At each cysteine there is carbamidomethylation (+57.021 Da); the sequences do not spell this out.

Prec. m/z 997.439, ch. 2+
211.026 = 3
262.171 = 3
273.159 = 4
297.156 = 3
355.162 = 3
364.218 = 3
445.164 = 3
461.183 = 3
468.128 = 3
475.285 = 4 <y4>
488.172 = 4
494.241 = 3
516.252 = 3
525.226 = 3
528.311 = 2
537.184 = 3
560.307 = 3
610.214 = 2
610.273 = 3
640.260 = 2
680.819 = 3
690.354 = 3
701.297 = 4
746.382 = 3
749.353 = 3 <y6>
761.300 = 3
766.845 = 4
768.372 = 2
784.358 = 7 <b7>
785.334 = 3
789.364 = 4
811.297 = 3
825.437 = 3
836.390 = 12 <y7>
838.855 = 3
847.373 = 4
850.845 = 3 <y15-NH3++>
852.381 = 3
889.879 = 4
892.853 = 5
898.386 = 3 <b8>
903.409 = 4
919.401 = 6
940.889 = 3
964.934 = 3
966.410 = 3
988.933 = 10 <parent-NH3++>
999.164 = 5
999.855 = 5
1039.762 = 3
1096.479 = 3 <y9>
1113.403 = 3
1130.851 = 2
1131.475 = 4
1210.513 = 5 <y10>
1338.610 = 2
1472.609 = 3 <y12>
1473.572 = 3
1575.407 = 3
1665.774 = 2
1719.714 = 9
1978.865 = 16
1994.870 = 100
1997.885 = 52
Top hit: YLASSDFNEMSNCITNK
Match probability: 90%
Share of listed intensity explained: 14%; Source protein: Fibrous sheath-interacting protein 2 (Fsip2, A2ARZ3); Residues: 4179-4195; Species: Mus musculus; Order not fixed by the main ion series: Y1-S5, D6-F7, E9-M10, N12-C13, I14-K17

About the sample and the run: The sample originates from Mus musculus. Conditions of this sample: material: sperm from caudal epididymis; time: 8 weeks old; multiplexed genotypes: Tmem232 knockout and wild type. The protease used was trypsin. Data were collected on timsTOF Pro. These are deconvoluted peaks, so an ion of higher charge, the precursor included, can appear at its 1+ m/z.